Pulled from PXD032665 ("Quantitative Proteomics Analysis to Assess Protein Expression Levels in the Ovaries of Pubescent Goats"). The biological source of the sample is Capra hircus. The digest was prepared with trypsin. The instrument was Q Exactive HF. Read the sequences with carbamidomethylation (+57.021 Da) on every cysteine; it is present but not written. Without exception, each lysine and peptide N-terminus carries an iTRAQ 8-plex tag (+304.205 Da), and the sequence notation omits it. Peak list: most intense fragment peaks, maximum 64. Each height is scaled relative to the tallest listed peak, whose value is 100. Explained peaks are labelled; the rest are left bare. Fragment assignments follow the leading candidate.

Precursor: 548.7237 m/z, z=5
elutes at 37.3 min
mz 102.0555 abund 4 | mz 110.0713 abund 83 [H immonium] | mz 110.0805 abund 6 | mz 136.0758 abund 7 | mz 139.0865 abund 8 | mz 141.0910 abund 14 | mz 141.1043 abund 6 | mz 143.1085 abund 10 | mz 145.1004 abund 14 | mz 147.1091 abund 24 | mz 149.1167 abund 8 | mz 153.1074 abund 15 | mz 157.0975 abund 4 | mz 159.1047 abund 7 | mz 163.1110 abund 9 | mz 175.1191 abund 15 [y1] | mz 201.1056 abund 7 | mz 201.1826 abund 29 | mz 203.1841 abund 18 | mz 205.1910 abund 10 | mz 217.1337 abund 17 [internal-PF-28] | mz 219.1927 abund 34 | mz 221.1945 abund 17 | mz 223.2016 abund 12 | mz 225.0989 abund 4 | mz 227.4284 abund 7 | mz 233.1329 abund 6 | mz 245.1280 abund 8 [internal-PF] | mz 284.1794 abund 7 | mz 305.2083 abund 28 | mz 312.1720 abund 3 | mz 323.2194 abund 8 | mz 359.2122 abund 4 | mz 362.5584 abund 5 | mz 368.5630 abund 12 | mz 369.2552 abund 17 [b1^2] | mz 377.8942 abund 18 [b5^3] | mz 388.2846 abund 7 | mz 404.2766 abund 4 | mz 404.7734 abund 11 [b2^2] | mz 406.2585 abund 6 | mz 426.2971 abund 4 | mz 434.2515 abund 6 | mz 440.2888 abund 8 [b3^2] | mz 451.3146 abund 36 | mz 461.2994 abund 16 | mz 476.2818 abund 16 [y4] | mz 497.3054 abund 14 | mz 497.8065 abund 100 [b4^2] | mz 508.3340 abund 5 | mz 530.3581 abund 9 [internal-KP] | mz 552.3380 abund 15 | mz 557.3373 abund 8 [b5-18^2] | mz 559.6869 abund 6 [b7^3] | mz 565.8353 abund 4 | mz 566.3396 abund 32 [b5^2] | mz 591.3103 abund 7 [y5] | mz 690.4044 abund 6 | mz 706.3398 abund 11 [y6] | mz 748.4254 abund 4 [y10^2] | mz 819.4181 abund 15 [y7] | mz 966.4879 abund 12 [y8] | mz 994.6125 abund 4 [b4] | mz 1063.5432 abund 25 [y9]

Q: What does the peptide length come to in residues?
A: Peptide length = 16 residues.

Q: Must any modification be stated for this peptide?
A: Nope.

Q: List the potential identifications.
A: KAADHLKPFLDDSTLR
Match probability: 99%